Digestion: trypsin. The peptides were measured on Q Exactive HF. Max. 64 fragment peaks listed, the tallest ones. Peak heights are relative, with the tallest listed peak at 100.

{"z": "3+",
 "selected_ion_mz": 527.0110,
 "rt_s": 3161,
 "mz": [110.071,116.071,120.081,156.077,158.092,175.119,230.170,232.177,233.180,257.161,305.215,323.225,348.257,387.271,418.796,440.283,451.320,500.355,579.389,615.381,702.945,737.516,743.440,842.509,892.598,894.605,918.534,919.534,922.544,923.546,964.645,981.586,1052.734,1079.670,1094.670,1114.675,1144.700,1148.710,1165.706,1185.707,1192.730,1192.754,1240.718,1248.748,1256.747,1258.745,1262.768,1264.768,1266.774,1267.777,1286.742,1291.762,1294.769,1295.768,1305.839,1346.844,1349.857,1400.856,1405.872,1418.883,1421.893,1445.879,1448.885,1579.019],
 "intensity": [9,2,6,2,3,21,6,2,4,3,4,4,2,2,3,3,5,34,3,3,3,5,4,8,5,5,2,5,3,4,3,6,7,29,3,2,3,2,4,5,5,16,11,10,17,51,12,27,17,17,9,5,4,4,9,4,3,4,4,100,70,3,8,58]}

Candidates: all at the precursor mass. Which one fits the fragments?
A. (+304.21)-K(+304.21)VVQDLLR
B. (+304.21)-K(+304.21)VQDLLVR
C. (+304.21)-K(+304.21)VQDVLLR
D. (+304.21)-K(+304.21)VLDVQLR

B, which is (+304.21)-K(+304.21)VQDLLVR. The matched b and y ions number 6 for A, 12 for B, 10 for C and 6 for D.

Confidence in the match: near certain, 99%
Peak assignments: precursor 1579.019; y4 500.355; b4 1079.670; y1 175.119; b5 1192.754; b6 1305.839; y7 842.509; b1 737.516; intact tag 305.215; y6 743.440; y2-NH3 257.161; b2²⁺ 418.796; y5 615.381; y1-NH3 158.092; b3 964.645; y3 387.271